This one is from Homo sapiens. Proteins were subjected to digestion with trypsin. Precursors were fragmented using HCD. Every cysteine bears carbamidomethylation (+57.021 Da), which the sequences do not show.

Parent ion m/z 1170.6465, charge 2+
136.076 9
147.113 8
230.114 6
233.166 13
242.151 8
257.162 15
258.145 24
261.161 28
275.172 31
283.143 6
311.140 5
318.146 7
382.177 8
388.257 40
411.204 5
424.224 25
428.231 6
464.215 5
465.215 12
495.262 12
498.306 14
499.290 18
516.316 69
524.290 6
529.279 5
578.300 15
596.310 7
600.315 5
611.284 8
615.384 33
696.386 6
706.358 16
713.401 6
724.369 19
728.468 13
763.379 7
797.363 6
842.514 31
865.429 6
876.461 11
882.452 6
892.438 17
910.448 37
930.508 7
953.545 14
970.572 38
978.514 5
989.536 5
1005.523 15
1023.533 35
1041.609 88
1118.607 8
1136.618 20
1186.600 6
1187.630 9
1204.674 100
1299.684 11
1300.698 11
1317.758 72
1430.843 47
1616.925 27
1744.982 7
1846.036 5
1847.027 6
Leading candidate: IFYATQWLLYAQNLVQIQK (confidence 99%)
Modifications: none
Formula: C113H170N26O28
Theoretical neutral mass: 2339.2678 Da
Matched intensity: 90%
Source protein: Ribitol-5-phosphate xylosyltransferase 1 (RXYLT1, Q9Y2B1)
Location: 174-192
Observed mass: 2339.278 Da
Stretches of unproven order: I1-F2
Assigned peaks: Y immonium (136.08), y1+ (147.11), internal TQ (230.11), a2+ (233.17), internal QI (242.15), y2-H2O+ (257.16), y2-NH3+ (258.15), b2+ (261.16), y2+ (275.17), internal FY-CO (283.14), internal FY (311.14), internal FYA (382.18), y3+ (388.26), b3+ (424.22), internal QWL (428.23), internal YATQ (464.22), b4+ (495.26), y4-H2O+ (498.31), y4-NH3+ (499.29), y4+ (516.32), internal TQWL (529.28), b5-H2O+ (578.30), b5+ (596.31), y5+ (615.38), b6-H2O+ (706.36), b6+ (724.37), y6+ (728.47), y7+ (842.51), a7+ (882.45), b7-H2O+ (892.44), b7+ (910.45), y8-NH3+ (953.55), y8+ (970.57), b8-H2O+ (1005.52), b8+ (1023.53), y9+ (1041.61), b9-H2O+ (1118.61), b9+ (1136.62), y10+ (1204.67), b10+ (1299.68), b10+ M+1 (1300.70), y11+ (1317.76), y12+ (1430.84), y13+ (1616.93), y14+ (1744.98), y15+ (1846.04), y15+ M+1 (1847.03)